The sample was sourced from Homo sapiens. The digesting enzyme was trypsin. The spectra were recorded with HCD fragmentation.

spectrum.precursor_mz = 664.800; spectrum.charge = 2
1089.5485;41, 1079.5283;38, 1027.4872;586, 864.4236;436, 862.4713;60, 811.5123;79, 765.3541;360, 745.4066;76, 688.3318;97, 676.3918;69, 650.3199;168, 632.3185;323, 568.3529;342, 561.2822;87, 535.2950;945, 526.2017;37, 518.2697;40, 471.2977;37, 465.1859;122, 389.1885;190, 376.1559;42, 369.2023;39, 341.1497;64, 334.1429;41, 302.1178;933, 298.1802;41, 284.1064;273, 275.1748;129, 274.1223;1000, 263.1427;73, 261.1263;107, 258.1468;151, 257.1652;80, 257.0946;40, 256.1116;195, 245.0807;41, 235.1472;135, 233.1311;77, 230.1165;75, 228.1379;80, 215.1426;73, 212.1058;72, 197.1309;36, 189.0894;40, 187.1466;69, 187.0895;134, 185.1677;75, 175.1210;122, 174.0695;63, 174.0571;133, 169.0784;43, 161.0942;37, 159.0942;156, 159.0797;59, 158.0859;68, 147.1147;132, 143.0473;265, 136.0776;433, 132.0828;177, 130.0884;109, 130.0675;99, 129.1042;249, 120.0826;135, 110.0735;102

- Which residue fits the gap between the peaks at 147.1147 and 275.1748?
  Taking the difference yields 128.0601, in agreement with glutamine (Q), residue mass 128.0586.

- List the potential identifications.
  1) N[+0.9840]WYVDDPYQK (prob. 0.99)

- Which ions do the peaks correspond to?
  a(2) at 274.1223, y(4) at 535.2950, b(2) at 302.1178, y(8) at 1027.4872, y(7) at 864.4236, immonium Y at 136.0776, y(6) at 765.3541, y(5)-H2O at 632.3185, b(2)-H2O at 284.1064, y(1)-H2O at 129.1042, internal PYQ at 389.1885, y(5) at 650.3199, immonium W at 159.0942, y(2)-NH3 at 258.1468, internal YV-CO at 235.1472, y(1) at 147.1147, y(2) at 275.1748, b(3) at 465.1859, y(1)-NH3 at 130.0884, internal PY at 261.1263, y(2)-H2O at 257.1652, internal PY-CO at 233.1311, internal YV at 263.1427, internal DPY at 376.1559, y(4)-NH3 at 518.2697